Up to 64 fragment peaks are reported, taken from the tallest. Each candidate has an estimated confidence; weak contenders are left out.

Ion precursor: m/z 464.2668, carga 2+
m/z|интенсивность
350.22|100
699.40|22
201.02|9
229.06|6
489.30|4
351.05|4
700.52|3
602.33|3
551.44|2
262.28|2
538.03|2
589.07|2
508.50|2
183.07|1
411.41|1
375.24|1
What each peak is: y3 +LSR at 375.24; y4 +N at 489.30; y5 +L at 602.33; y6 +P at 699.40; y6^2+ at 350.22; b2 +DL at 229.06; a2 at 201.02; y6 iso1 at 700.52
Putative IDs: {"DLPLNLSR": "99%"}
Modified residues: none; Formula: C40H70N12O13; Precursor mass error: +0.6 ppm; Bonds covered: 4 of 7; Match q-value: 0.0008; From protein: Heat shock protein 90 homolog (swo1, P41887); Residues: 368-375; Species: Schizosaccharomyces pombe; Neutral mass: 926.519 Da; Termini: one end was not made by the enzyme; Residues whose order the peaks leave open: D1-L2, L6-R8

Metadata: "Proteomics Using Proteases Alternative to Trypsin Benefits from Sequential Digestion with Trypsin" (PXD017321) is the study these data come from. Source organism: Schizosaccharomyces pombe OY26. Sample conditions: strain: oy26; material: whole cell lysate; extract: in-gel digest with AspN. Proteins were digested with Asp-N. MS2 spectra: CID, acquired on LTQ Orbitrap Elite. Fragments were measured at unit resolution, so match them within 0.5 m/z.